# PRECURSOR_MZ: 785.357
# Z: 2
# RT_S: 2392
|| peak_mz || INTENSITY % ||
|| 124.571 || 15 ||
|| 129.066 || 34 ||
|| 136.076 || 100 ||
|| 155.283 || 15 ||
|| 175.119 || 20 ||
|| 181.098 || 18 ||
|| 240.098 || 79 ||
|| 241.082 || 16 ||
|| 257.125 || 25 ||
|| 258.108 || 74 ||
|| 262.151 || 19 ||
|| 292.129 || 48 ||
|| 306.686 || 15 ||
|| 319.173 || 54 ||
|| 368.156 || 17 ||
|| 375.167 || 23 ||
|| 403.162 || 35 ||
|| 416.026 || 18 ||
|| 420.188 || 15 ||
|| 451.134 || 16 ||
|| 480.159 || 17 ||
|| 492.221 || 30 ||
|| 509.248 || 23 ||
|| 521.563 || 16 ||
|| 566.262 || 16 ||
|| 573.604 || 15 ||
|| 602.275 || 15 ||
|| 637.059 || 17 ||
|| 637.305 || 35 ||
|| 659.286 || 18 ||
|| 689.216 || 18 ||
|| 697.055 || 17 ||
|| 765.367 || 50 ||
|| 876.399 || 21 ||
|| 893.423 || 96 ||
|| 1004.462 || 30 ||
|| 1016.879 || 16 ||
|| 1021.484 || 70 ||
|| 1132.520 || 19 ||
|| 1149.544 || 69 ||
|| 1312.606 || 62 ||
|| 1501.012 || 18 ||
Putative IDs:
1. EQYQQQQQW(+3.99)GSR [strong]
Modifications: oxidation to kynurenine on W9; Elemental formula: C65H96N22O24; Monoisotopic mass: 1568.6968 Da; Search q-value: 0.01; Species: Homo sapiens; Neutral mass: 1568.699 Da; Order not shown by the fragments: E1-Q2
Fragment annotation:
- y1, 175.119
- y2, 262.151
- y3, 319.173
- y4, 509.248
- y5, 637.305
- y6, 765.367
- y7, 893.423
- y8, 1021.484
- y9, 1149.544
- y10, 1312.606
- b2, 258.108
- y4-NH3, 492.221
- y7-NH3, 876.399
- y8-NH3, 1004.462
- y9-NH3, 1132.520
- b2-H2O, 240.098
- b2-NH3, 241.082
- b3-H2O, 403.162
- b5-H2O, 659.286
- QQ internal, 257.125
- QY internal, 292.129
- QYQ internal, 420.188
- imm. Y, 136.076

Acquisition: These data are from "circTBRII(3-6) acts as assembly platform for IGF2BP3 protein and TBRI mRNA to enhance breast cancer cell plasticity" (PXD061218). The sample was obtained from Homo sapiens. Recorded for this sample: strain: MDA-MB-231; material: cell lysate; extract: RNA pull-down with biotinylated antisense probe, on-bead tryptic digest. Cleavage enzyme: trypsin. Fragmentation was carried out by HCD, with Orbitrap Exploris 480 as the instrument.